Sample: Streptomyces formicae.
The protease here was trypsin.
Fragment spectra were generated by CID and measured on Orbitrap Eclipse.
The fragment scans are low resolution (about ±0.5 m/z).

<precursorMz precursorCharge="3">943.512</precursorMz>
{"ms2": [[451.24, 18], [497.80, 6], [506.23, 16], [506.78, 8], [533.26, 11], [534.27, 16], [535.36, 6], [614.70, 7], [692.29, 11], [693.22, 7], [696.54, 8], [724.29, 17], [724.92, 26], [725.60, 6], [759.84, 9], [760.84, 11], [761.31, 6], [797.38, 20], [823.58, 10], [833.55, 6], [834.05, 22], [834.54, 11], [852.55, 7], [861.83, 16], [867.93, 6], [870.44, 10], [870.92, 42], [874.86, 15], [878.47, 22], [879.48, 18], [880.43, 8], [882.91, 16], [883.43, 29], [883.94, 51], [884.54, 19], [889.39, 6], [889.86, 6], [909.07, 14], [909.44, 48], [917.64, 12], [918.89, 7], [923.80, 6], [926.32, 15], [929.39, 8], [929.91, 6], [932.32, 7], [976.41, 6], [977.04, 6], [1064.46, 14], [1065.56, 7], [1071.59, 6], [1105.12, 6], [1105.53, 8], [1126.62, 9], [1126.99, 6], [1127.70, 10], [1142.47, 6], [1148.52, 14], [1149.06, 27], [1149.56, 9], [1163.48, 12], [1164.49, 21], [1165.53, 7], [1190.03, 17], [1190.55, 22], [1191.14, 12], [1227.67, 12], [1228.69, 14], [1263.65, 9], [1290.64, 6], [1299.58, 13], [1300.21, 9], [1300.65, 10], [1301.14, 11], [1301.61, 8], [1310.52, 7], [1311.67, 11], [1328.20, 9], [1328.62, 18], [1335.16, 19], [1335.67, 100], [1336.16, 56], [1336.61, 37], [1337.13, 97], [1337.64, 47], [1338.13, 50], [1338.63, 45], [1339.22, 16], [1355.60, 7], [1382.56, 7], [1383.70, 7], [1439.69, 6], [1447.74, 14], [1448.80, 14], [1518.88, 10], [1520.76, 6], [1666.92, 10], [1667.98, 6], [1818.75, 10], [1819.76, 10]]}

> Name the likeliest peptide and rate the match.
1) [TMTpro]-NDSAWWVFAGYTDQK[TMTpro]K[TMTpro] (almost certain)

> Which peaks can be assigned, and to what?
451.24 -> y1 +K[TMTpro] | 883.94 -> y2 +K[TMTpro] | 1126.62 -> y4 +DQ | 1227.67 -> y5 +T | 1447.74 -> y7 +GY | 1518.88 -> y8 +A | 833.55 -> y9++ +F | 882.91 -> y10++ +V | 976.41 -> y11++ +W | 1148.52 -> y14++ +SAW | 534.27 -> b2 +[TMTpro]-ND | 692.29 -> b4 +SA | 878.47 -> b5 +W | 1064.46 -> b6 +W | 1163.48 -> b7 +V | 1310.52 -> b8 +F | 909.44 -> b13++ | 1190.03 -> b15++ +QK[TMTpro] | 506.23 -> a2 or y3++ | 759.84 -> y8++ or y14-H2O+++ | 535.36 -> b2 isotope | 1065.56 -> b6 isotope | 1448.80 -> y7 isotope

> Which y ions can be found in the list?
y1, y2, y4, y5, y7, y8, y9, y10, y11 and y14.

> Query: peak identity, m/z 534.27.
At m/z 534.27: b2, corresponding to the first 2 residues (ND), charge 1+.

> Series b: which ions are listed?
b2, b4, b5, b6, b7, b8, b13 and b15.

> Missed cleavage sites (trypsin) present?
1 found, after K15.